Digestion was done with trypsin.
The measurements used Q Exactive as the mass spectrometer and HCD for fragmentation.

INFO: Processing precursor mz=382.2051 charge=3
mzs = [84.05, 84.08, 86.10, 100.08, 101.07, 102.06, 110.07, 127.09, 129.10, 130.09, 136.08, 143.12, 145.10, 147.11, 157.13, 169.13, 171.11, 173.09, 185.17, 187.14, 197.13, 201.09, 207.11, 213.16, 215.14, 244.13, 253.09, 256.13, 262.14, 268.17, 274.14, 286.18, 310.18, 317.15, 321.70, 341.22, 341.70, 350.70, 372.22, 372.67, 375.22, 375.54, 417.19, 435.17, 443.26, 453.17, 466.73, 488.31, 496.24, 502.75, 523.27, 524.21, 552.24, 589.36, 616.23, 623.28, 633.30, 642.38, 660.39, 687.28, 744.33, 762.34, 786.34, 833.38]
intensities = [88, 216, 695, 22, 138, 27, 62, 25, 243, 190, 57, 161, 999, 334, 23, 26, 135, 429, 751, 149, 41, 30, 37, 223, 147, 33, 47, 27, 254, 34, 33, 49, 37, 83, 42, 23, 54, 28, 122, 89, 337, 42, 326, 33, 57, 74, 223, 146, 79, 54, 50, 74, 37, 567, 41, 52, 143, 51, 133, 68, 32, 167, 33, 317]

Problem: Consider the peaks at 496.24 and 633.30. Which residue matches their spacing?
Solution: Observed difference: 137.06. Matching residue: histidine (H). Residue mass: 137.06.

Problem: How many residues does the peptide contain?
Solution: 10 residues in total.

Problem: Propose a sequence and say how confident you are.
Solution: VLVAQ[+0.9840]HDAYK
Match probability: 99%

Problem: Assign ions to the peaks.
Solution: imm K-NH3 at 84.08, imm L/I at 86.10, imm H at 110.07, y1-H2O+ at 129.10, y1-NH3+ at 130.09, imm Y at 136.08, int VA-CO at 143.12, y1+ at 147.11, int VA at 171.11, int AQ[+0.9840]-CO at 173.09, a2+ at 185.17, int AQ[+0.9840] at 201.09, b2+ at 213.16, int HD at 253.09, y2+ at 310.18, y5++ at 317.15, y6-H2O++ at 372.67, y7++ at 417.19, int AQ[+0.9840]HD at 453.17, y8++ at 466.73, y4+ at 496.24, y9++ at 523.27, y5+ at 633.30, y6-H2O+ at 744.33, y6+ at 762.34, y7+ at 833.38

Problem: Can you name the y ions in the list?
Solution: y1, y2, y4, y5, y6, y7, y8 and y9.